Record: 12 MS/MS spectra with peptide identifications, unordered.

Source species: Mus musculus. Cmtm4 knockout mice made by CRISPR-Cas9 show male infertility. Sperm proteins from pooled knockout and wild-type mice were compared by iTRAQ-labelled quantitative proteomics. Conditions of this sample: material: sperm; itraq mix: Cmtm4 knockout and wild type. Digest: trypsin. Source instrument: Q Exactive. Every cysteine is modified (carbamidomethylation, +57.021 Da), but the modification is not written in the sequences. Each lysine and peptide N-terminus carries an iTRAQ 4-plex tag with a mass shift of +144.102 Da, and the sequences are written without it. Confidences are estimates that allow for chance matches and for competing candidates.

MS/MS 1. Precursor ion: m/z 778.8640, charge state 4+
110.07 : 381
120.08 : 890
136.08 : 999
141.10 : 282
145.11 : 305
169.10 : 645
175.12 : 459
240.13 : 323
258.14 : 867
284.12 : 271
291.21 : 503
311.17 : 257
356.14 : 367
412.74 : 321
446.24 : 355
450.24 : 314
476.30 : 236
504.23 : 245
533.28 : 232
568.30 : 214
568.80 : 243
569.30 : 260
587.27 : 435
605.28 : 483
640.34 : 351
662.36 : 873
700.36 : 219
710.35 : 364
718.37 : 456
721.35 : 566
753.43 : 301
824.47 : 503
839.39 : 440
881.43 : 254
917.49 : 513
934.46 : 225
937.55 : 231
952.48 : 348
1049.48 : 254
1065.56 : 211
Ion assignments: {"175.12": "y1 +R", "721.35": "y5", "934.46": "y7 +NV", "1049.48": "y8 +D", "504.23": "b3 +NMN", "605.28": "b4 +T", "718.37": "b5 +L", "881.43": "b6 +Y", "587.27": "b4-H2O", "700.36": "b5-H2O", "284.12": "internal PDA", "356.14": "internal PEE", "136.08": "imm. Y", "145.11": "intact tag"}
Call: NMNTLYPDATPEELQAMDNVCIICR
Confidence: 0.90
Calculated monoisotopic mass: 3111.4255 Da | Mass error: +0.4 ppm | Share of listed intensity explained: 35% | Residues the ladder does not order: N1-N3, P7-M17, N19-V20, C21-C24

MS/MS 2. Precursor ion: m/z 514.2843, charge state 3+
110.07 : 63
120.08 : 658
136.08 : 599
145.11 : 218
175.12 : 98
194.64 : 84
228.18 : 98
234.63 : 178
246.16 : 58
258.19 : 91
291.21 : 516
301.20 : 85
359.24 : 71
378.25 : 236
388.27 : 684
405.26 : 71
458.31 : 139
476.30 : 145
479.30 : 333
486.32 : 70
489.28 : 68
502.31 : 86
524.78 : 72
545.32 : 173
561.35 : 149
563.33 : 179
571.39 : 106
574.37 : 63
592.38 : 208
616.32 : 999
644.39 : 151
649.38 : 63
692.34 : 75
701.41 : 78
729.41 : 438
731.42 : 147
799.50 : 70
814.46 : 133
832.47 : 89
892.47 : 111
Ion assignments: {"291.21": "y1 +K", "388.27": "y2 +P", "194.64": "y2++", "502.31": "y3 +N", "649.38": "y4 +F", "258.19": "b1 +L", "616.32": "b4 +WGD", "729.41": "b5 +I", "892.47": "b6 +Y", "701.41": "a5", "120.08": "imm. F", "136.08": "imm. Y", "145.11": "intact tag"}
Call: LWGDIYFNPK
Confidence: 0.99
Calculated monoisotopic mass: 1539.8329 Da | Mass error: -1.2 ppm | Share of listed intensity explained: 58% | Residues the ladder does not order: W2-D4

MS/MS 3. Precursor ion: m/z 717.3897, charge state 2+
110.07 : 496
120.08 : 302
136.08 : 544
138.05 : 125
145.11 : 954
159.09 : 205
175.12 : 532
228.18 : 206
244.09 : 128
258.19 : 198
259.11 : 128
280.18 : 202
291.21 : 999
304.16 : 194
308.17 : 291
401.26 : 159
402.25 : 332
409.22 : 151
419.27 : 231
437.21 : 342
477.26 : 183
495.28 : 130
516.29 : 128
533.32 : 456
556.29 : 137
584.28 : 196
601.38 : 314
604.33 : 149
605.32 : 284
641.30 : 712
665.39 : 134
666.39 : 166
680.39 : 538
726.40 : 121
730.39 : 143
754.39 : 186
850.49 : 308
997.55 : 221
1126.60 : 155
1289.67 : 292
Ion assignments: {"291.21": "y1 +K", "419.27": "y2 +Q", "533.32": "y3 +N", "680.39": "y4 +F", "850.49": "y6 +GI", "997.55": "y7 +F", "1126.60": "y8 +E", "308.17": "b1 +Y", "437.21": "b2 +E", "584.28": "b3 +F", "641.30": "b4 +G", "754.39": "b5 +I", "401.26": "y2-H2O", "402.25": "y2-NH3", "516.29": "y3-NH3", "280.18": "a1", "409.22": "a2", "556.29": "a3", "726.40": "a5", "120.08": "imm. F", "136.08": "imm. Y", "145.11": "intact tag"}
Call: YEFGIFNQK
Confidence: 0.99
Calculated monoisotopic mass: 1432.7594 Da | Mass error: +3.8 ppm | Share of listed intensity explained: 66% | Residues the ladder does not order: none

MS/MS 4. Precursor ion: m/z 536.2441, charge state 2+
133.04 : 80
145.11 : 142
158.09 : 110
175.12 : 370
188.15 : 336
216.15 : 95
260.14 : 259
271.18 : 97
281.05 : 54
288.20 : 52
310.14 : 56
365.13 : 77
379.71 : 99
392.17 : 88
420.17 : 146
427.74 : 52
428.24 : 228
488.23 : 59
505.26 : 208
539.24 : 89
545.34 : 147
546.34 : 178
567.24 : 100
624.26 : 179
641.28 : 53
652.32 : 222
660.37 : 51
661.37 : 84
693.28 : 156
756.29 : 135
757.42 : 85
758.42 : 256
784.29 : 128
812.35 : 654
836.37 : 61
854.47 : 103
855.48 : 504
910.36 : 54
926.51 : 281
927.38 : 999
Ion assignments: {"175.12": "y1 +R", "288.20": "y2 +L", "505.26": "y4 +GC", "652.32": "y5 +F", "812.35": "y6 +C", "260.14": "b1 +D", "420.17": "b2 +C", "567.24": "b3 +F", "624.26": "b4 +G", "784.29": "b5 +C", "158.09": "y1-NH3", "271.18": "y2-NH3", "488.23": "y4-NH3", "392.17": "a2", "539.24": "a3", "756.29": "a5", "365.13": "internal CFG", "133.04": "imm. C(cam)", "145.11": "intact tag"}
Call: DCFGCLR
Confidence: 0.99
Calculated monoisotopic mass: 1070.4759 Da | Mass error: -2.1 ppm | Share of listed intensity explained: 45% | Residues the ladder does not order: none

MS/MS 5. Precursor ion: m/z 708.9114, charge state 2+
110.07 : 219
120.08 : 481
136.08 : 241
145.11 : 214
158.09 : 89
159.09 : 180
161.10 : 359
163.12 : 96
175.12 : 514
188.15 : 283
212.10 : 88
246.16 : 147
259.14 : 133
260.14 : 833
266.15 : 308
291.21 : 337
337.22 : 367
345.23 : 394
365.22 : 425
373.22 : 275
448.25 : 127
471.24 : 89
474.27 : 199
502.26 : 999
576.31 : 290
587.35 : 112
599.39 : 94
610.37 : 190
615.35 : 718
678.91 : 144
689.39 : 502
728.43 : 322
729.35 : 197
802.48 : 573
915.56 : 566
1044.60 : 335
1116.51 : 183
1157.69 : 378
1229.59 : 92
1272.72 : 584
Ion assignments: {"175.12": "y1 +R", "448.25": "y4 +TAT", "576.31": "y5 +Q", "689.39": "y6 +I", "802.48": "y7 +L", "915.56": "y8 +L", "1044.60": "y9 +E", "1157.69": "y10 +L", "260.14": "b1 +D", "373.22": "b2 +L", "502.26": "b3 +E", "615.35": "b4 +L", "728.43": "b5 +L", "158.09": "y1-NH3", "259.14": "y2-NH3", "345.23": "a2", "474.27": "a3", "587.35": "a4", "145.11": "intact tag"}
Call: DLELLIQTATR
Confidence: 0.99
Calculated monoisotopic mass: 1415.8106 Da | Mass error: -1.6 ppm | Share of listed intensity explained: 60% | Residues the ladder does not order: T8-T10

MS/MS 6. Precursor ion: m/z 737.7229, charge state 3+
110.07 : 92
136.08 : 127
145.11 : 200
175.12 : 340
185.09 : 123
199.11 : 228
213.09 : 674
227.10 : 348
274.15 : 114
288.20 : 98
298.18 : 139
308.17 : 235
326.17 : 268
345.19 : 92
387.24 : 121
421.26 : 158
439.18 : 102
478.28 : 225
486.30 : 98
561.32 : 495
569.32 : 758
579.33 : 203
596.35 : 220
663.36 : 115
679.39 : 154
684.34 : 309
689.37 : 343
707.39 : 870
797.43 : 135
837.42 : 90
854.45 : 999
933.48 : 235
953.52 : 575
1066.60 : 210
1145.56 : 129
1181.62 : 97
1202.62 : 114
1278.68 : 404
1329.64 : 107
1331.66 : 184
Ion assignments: {"175.12": "y1 +R", "288.20": "y2 +I", "569.32": "y5 +SGH", "684.34": "y6 +D", "797.43": "y7 +L", "854.45": "y8 +G", "953.52": "y9 +V", "1066.60": "y10 +I", "1181.62": "y11 +D", "1278.68": "y12 +P", "308.17": "b1 +Y", "421.26": "b2 +L", "478.28": "b3 +G", "579.33": "b4 +T", "707.39": "b5 +Q", "933.48": "b7 +PE", "1145.56": "b9 +PD", "837.42": "y8-NH3", "561.32": "b4-H2O", "689.37": "b5-H2O", "679.39": "a5", "185.09": "internal PD-CO", "199.11": "internal PE-CO", "213.09": "internal PD", "227.10": "internal PE", "326.17": "internal PDI", "439.18": "internal PEPD", "110.07": "imm. H", "136.08": "imm. Y", "145.11": "intact tag"}
Call: YLGTQPEPDIVGLDSGHIR
Confidence: 0.99
Calculated monoisotopic mass: 2210.1453 Da | Mass error: +0.7 ppm | Share of listed intensity explained: 88% | Residues the ladder does not order: P6-E7, S15-H17

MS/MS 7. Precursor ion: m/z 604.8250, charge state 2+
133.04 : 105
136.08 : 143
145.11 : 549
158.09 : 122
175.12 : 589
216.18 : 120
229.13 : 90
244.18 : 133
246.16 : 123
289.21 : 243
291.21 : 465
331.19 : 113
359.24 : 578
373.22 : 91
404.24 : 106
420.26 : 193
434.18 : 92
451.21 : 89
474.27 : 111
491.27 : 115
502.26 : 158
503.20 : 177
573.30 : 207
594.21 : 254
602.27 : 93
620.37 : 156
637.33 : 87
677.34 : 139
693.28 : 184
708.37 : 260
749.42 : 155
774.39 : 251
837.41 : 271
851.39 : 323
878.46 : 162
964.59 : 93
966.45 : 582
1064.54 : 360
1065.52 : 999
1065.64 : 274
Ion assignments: {"291.21": "y1 +K", "420.26": "y2 +E", "620.37": "y4 +SI", "749.42": "y5 +E", "878.46": "y6 +E", "331.19": "b1 +W", "145.11": "intact tag"}
Call: WEESIEK
Confidence: 0.90
Calculated monoisotopic mass: 1207.6328 Da | Mass error: +2.2 ppm | Share of listed intensity explained: 19% | Residues the ladder does not order: S4-I5

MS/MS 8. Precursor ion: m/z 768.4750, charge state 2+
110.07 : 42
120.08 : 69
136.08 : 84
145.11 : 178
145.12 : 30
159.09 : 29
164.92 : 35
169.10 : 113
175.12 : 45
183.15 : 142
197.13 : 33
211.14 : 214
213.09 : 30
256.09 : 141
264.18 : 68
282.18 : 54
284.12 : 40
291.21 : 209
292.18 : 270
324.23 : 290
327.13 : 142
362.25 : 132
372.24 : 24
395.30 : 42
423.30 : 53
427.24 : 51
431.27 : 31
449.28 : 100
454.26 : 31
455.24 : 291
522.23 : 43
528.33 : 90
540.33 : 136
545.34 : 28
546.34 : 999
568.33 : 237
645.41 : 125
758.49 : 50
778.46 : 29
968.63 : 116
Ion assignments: {"291.21": "y1 +K", "362.25": "y2 +A", "449.28": "y3 +S", "546.34": "y4 +P", "645.41": "y5 +V", "758.49": "y6 +L", "968.63": "y8 +PI", "292.18": "b1 +F", "455.24": "b2 +Y", "568.33": "b3 +L", "778.46": "b5 +PI", "431.27": "y3-H2O", "528.33": "y4-H2O", "264.18": "a1", "427.24": "a2", "540.33": "a3", "183.15": "internal LP-CO", "197.13": "internal VP", "211.14": "internal LP", "324.23": "internal LPI", "423.30": "internal PILV", "120.08": "imm. F", "136.08": "imm. Y", "145.11": "intact tag"}
Call: FYLPILVPSAK
Confidence: 0.99
Calculated monoisotopic mass: 1534.9367 Da | Mass error: -0.8 ppm | Share of listed intensity explained: 82% | Residues the ladder does not order: P4-I5

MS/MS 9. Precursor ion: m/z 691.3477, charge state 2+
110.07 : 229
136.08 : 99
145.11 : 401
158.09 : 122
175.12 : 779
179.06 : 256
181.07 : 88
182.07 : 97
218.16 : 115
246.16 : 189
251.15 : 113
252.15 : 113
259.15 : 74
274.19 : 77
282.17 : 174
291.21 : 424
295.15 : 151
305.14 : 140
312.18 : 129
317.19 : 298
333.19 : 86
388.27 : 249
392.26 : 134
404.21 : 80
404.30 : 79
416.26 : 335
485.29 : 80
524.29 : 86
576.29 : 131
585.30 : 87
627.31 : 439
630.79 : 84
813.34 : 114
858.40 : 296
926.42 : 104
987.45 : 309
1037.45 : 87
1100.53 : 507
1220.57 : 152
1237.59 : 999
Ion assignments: {"175.12": "y1 +R", "312.18": "y2 +H", "585.30": "y4 +CI", "858.40": "y6 +SW", "987.45": "y7 +E", "1100.53": "y8 +L", "282.17": "b1 +H", "524.29": "b3 +LE", "158.09": "y1-NH3", "295.15": "y2-NH3", "110.07": "imm. H", "145.11": "intact tag"}
Call: HLESWCIHR
Confidence: 0.99
Calculated monoisotopic mass: 1380.6843 Da | Mass error: -2.5 ppm | Share of listed intensity explained: 38% | Residues the ladder does not order: S4-W5, C6-I7

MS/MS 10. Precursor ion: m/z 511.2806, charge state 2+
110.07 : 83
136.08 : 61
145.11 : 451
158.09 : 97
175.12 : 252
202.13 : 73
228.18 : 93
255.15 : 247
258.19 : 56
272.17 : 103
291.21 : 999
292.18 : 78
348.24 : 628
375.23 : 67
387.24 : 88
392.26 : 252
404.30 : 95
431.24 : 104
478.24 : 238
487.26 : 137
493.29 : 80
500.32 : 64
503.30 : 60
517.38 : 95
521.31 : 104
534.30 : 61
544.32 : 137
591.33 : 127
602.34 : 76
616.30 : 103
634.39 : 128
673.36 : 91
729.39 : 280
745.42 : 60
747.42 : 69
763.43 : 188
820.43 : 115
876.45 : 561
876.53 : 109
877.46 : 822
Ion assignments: {"175.12": "y1 +R", "431.24": "y4 +AQG", "544.32": "y5 +I", "673.36": "y6 +E", "820.43": "y7 +F", "202.13": "b1 +G", "478.24": "b3 +FE", "591.33": "b4 +I", "158.09": "y1-NH3", "145.11": "intact tag"}
Call: GFEIAQGR
Confidence: 0.99
Calculated monoisotopic mass: 1020.5474 Da | Mass error: -0.8 ppm | Share of listed intensity explained: 22% | Residues the ladder does not order: A5-G7

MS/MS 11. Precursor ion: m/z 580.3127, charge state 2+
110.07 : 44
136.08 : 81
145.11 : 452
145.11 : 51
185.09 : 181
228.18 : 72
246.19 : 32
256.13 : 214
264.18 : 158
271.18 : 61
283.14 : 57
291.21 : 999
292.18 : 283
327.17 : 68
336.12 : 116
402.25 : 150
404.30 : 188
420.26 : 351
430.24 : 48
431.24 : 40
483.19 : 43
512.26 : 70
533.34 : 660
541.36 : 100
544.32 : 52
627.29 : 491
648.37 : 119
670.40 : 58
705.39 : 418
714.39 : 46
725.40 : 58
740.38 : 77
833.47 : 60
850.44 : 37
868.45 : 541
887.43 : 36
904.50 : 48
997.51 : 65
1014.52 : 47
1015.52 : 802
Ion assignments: {"291.21": "y1 +K", "420.26": "y2 +E", "533.34": "y3 +L", "648.37": "y4 +D", "705.39": "y5 +G", "868.45": "y6 +Y", "292.18": "b1 +F", "512.26": "b3 +YG", "627.29": "b4 +D", "740.38": "b5 +L", "402.25": "y2-H2O", "850.44": "y6-H2O", "264.18": "a1", "336.12": "internal YGD", "136.08": "imm. Y", "145.11": "intact tag"}
Call: FYGDLEK
Confidence: 0.99
Calculated monoisotopic mass: 1158.6165 Da | Mass error: -4.8 ppm | Share of listed intensity explained: 67% | Residues the ladder does not order: none

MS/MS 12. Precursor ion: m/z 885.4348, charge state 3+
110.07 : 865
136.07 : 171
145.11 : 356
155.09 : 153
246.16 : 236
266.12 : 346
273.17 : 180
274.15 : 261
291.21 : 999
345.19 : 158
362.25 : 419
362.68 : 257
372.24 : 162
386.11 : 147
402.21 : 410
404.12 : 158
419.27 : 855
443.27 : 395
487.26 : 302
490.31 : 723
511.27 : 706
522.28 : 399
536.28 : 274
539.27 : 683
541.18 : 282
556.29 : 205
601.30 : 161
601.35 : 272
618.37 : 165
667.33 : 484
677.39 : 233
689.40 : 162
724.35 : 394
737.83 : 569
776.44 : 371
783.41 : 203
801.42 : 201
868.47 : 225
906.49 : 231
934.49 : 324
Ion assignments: {"291.21": "y1 +K", "362.25": "y2 +A", "419.27": "y3 +G", "490.31": "y4 +A", "618.37": "y5 +Q", "689.40": "y6 +A", "776.44": "y7 +S", "274.15": "b1 +E", "345.19": "b2 +A", "402.21": "b3 +G", "539.27": "b4 +H", "667.33": "b5 +Q", "724.35": "b6 +G", "362.68": "b6++", "934.49": "b8 +PL", "536.28": "b9++ +H", "737.83": "b12++ +QCD", "246.16": "a1", "511.27": "a4", "906.49": "a8", "266.12": "internal HQ", "404.12": "internal QCD", "541.18": "internal HQCD", "110.07": "imm. H", "136.07": "imm. Y", "145.11": "intact tag"}
Call: EAGHQGPLHQCDIYQSAQAGAK
Confidence: 0.99
Calculated monoisotopic mass: 2653.2911 Da | Mass error: -3.2 ppm | Share of listed intensity explained: 77% | Residues the ladder does not order: P7-L8, Q10-D12, I13-Q15